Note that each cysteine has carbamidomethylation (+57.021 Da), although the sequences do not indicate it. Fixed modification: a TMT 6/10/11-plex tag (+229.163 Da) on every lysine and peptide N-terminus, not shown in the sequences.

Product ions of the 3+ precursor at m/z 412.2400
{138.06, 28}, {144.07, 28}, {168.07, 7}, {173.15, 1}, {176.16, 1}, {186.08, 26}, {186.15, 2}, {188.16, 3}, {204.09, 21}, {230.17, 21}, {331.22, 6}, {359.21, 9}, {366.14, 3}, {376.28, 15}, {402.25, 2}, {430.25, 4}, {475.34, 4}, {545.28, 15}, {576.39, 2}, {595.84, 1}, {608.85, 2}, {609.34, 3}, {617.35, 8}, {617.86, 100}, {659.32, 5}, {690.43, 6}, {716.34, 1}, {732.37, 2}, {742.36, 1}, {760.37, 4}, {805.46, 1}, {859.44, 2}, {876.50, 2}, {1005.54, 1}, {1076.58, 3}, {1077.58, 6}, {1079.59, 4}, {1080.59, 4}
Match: EADNTVK [0.99]
Modified residues: only the fixed ones | Precursor mass error: +0.9 ppm | Cleavages seen: 6 of 6 | Taxon: Homo sapiens | Measured neutral mass: 1233.698 Da
Annotation: y1 376.28, y2 475.34, y3 576.39, y4 690.43, y5 805.46, y6 876.50, b1 359.21, b2 430.25, b3 545.28, b4 659.32, b5 760.37, b6 859.44, b5-H2O 742.36, a1 331.22, a2 402.25, a5 732.37, p(2+) 617.86, intact tag 230.17

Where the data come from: Species sampled: Homo sapiens. Reduction, alkylation, tryptic digestion, neuraminidase desialylation, TMT10plex labelling of wild type and GALNT1/2/3 knockout clones, Jacalin lectin weak affinity enrichment, high pH fractionation; nanoLC on Orbitrap Fusion with HCD/ETD fragmentation. Digestion enzyme: trypsin.